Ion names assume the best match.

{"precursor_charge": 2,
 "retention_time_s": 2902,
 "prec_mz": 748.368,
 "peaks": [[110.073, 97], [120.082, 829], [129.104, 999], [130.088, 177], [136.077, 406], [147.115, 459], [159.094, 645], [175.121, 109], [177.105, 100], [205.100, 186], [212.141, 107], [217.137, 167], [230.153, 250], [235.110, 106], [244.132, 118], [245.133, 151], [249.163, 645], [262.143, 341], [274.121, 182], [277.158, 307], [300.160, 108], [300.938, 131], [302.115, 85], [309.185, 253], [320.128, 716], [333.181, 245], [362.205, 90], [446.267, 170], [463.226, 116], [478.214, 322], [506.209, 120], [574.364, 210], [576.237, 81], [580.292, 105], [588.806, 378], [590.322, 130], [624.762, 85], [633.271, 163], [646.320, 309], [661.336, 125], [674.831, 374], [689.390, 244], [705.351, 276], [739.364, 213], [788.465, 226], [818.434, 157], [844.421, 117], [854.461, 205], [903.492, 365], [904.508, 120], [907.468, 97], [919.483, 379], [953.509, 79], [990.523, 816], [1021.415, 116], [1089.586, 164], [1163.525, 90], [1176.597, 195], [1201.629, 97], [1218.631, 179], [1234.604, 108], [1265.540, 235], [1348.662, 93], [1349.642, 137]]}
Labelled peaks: 120.082 is Imm-F, 129.104 is y1-H2O, 130.088 is y1-NH3, 147.115 is y1, 159.094 is Imm-W, 177.105 is a2, 205.100 is b2, 244.132 is y2-H2O, 262.143 is y2, 274.121 is int WS, 300.160 is int LAD, 302.115 is b3-H2O, 320.128 is b3, 333.181 is y3, 446.267 is y4, 478.214 is a4, 506.209 is b4, 574.364 is y5, 580.292 is y10-NH3^2+, 588.806 is y10^2+, 646.320 is y11^2+, 674.831 is y12^2+, 689.390 is y6, 739.364 is precursor-H2O^2+, 788.465 is y7, 903.492 is y8, 990.523 is y9, 1176.597 is y10, 1348.662 is y12
Peptide: FGDWSDVDKLADK (confidence 0.99)
Mods: none | Molecular formula: C67H98N16O23 | Monoisotopic mass: 1494.6991 Da | Bonds covered: 12 of 12 | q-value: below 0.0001

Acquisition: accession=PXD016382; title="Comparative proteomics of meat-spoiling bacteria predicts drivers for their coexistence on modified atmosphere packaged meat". Conditions of this sample: material: bacterial cells; medium: meat simulation medium; time: exponential growth phase. Proteolysis: trypsin. Fragmentation was carried out by HCD, with Q Exactive HF-X as the instrument.